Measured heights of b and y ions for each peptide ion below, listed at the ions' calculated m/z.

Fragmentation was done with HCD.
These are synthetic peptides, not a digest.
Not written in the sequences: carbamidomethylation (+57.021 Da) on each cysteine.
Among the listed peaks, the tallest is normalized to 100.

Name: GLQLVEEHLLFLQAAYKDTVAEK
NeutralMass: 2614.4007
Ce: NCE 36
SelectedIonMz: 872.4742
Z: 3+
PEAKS
(147.113,47) y1
(171.113,37) b2
(276.155,14) y2
(299.171,100) b3
(347.193,32) y3
(412.255,23) b4
(547.309,19) y5
(662.336,29) y6
(790.430,23) y7
(906.468,12) b8
(953.494,20) y8
(1019.552,21) b9
(1024.531,34) y9
(1095.568,34) y10
(1132.636,28) b10
(1223.627,28) y11
(1279.704,13) b11
(1336.711,17) y12
(1483.779,20) y13
(1596.863,11) y14
END

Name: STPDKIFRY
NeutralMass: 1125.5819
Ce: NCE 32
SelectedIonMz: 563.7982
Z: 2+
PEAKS
(189.087,12) b2
(338.182,2) y2
(363.719,6) y5^2+
(421.232,6) y6^2+
(469.758,100) y7^2+
(473.261,2) b8^2+
(485.251,17) y3
(520.282,6) y8^2+
(598.335,22) y4
(726.430,25) y5
(841.457,19) y6
(938.509,43) y7
END

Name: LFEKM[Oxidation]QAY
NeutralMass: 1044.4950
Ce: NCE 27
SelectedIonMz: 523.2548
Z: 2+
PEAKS
(182.081,100) y1
(253.118,21) y2
(261.160,24) b2
(397.199,9) b6^2+
(432.718,18) b7^2+
(466.713,9) y7^2+
(656.307,9) y5
(785.350,43) y6
(864.428,46) b7
(932.418,21) y7
END

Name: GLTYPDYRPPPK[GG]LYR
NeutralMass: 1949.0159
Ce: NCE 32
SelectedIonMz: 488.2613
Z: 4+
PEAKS
(171.113,11) b2
(175.119,6) y1
(272.160,4) b3
(338.182,13) y2
(444.259,2) y6^2+
(451.266,19) y3
(492.785,6) y7^2+
(500.593,1) b12^3+
(505.940,42) y11^3+
(560.295,2) y12^3+
(570.835,3) y8^2+
(652.367,66) y9^2+
(693.404,4) y4
(709.881,35) y10^2+
(750.386,2) b12^2+
(758.407,100) y11^2+
(790.457,5) y5
(887.510,2) y6
(984.562,10) y7
END

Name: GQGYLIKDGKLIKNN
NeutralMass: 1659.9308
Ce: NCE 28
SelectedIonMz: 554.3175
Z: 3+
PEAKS
(133.061,6) y1
(186.087,35) b2
(243.109,12) b3
(247.104,6) y2
(375.199,9) y3
(393.745,35) y7^2+
(488.283,9) y4
(515.306,9) y9^2+
(571.848,15) y10^2+
(587.335,3) b11^2+
(601.367,9) y5
(628.390,21) y11^2+
(707.924,3) b13^2+
(709.922,12) y12^2+
(738.433,100) y13^2+
(875.462,15) b8
(1029.605,6) y9
END

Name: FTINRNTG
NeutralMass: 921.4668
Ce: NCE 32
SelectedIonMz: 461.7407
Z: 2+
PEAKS
(177.087,4) y2
(249.123,19) b2
(337.683,3) y6^2+
(447.231,5) y4
(561.274,50) y5
(632.352,3) b5
(674.358,100) y6
(746.394,5) b6
(775.406,55) y7
END

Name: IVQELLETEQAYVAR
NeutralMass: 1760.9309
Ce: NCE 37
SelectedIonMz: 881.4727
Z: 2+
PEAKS
(175.119,33) y1
(213.160,24) b2
(246.156,18) y2
(341.218,35) b3
(345.224,17) y3
(470.261,36) b4
(508.288,19) y4
(579.325,20) y5
(583.345,9) b5
(696.429,1) b6
(707.383,39) y6
(836.426,29) y7
(937.474,82) y8
(1066.516,100) y9
(1179.600,99) y10
(1292.684,45) y11
(1421.727,30) y12
(1549.786,10) y13
END